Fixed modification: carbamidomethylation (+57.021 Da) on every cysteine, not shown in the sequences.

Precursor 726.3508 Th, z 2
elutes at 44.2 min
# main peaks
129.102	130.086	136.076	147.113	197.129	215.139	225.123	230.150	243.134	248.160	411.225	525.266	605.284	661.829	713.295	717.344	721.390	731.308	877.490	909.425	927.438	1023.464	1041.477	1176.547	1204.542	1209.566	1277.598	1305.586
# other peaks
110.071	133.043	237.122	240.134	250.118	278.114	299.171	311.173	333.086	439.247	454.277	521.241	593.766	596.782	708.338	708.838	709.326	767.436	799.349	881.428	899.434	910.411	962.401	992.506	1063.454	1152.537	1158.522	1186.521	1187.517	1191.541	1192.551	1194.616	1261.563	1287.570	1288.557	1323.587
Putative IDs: none found

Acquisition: Source organism: Dreissena rostriformis bugensis. Conditions of this sample: material: digestive gland. Peptides were produced with trypsin as the protease. The mass spectrometer was Q Exactive HF-X.